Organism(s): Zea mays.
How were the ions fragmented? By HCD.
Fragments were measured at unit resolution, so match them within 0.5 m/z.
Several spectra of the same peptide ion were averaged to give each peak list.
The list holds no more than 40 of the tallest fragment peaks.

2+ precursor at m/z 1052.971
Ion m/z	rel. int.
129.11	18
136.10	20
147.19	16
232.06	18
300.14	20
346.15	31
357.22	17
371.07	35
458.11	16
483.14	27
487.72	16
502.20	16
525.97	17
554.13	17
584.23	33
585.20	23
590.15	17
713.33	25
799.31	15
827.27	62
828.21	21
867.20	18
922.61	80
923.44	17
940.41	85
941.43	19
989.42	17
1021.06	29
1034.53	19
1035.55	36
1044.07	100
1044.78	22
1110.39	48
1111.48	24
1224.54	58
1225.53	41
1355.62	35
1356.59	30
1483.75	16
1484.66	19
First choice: GPTDSYQMN[+0.9840]GIINETHNGR
Confidence: strong, 85%
Other contenders: GPTDSYQ[+0.9840]MNGIINETHNGR (very weak, 10%)
Monoisotopic mass: 2103.9280 Da
Backbone bonds with an ion: 13 of 18
Fragment matches (best match):
136.10	imm. Y
232.06	y2
346.15	y3
371.07	b4
458.11	b5
483.14	y4
584.23	y5
713.33	y6
827.27	y7
828.21	y7 M+1
940.41	y8
941.43	y8 M+1
1044.07	precursor-H2O^2
1110.39	y10
1111.48	y10 M+1
1225.53	y11
1356.59	y12
1484.66	y13